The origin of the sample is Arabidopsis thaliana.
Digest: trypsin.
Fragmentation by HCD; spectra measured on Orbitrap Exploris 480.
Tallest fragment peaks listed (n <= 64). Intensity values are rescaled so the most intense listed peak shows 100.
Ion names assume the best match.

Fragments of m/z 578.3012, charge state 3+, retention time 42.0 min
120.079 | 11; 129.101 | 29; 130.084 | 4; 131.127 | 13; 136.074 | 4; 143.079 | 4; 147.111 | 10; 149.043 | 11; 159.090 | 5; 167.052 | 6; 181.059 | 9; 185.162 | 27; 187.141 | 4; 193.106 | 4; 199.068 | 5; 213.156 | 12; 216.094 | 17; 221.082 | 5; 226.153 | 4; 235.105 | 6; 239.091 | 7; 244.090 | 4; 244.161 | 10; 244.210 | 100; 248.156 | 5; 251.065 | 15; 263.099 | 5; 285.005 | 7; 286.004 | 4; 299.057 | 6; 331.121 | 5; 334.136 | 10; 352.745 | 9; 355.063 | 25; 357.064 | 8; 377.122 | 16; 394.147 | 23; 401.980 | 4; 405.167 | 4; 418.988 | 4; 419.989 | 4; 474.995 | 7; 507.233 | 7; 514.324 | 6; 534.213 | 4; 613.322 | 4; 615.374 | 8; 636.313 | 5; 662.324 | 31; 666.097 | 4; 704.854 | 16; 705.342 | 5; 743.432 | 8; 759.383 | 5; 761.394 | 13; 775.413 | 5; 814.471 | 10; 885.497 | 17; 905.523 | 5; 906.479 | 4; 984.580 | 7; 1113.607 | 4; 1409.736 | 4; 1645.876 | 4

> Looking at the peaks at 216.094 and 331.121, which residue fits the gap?
The interval measures 115.027 and matches aspartate (D), residue mass 115.027.

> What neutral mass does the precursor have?
The calculation (m/z − 1.00728) × 3 returns 1731.882 Da.

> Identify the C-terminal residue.
Lysine, i.e. K.

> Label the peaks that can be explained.
147.111 (y1), 244.161 (y2), 514.324 (y5), 615.374 (y6), 743.432 (y7), 814.471 (y8), 885.497 (y9), 984.580 (y10), 1113.607 (y11), 759.383 (y15^2), 216.094 (b2), 331.121 (b3), 129.101 (y1-18), 130.084 (y1-17), 226.153 (y2-18), 199.068 (b2-17), 120.079 (imm. F)

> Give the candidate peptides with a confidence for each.
SQDFAAEVAAQTAAKPK
Estimated confidence: confident

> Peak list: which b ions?
b2 and b3.